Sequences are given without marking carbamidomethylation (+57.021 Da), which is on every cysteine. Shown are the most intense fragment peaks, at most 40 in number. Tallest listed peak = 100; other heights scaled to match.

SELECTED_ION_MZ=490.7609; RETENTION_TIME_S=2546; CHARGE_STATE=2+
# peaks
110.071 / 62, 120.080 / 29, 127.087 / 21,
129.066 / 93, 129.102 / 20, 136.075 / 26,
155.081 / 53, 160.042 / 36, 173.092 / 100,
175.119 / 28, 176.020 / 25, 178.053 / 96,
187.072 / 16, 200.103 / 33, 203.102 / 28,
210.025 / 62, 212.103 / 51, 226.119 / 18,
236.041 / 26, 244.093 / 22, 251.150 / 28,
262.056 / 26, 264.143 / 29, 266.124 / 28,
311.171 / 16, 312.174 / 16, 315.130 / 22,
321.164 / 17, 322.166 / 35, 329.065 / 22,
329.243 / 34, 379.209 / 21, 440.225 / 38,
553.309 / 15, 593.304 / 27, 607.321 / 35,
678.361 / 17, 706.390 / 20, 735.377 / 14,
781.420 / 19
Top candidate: AGADILHQVG
Est. probability: 99%
Formula: C42H69N13O14
Calculated monoisotopic mass: 979.5087 Da
Explained intensity: 26%
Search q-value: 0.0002
Neutral mass: 979.507 Da
Termini: one end was not made by the enzyme
Order not shown by the fragments: A1-G2, Q8-G10
Ion assignments:
110.071 → immonium H
129.066 → b2
200.103 → b3
244.093 → int. GAD
315.130 → b4
379.209 → int. LHQ
440.225 → y4
553.309 → y5
678.361 → b7
781.420 → y7

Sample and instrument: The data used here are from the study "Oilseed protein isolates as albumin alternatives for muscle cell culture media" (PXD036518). Sample details: organism: Brassica napus; material: rapeseed protein isolate; extract: alkaline extraction, acid precipitation, soluble at pH 7.2, ultrafiltration 3 kDa. The proteins underwent trypsin digestion. Note that the data were acquired on Orbitrap Exploris 480 with HCD fragmentation.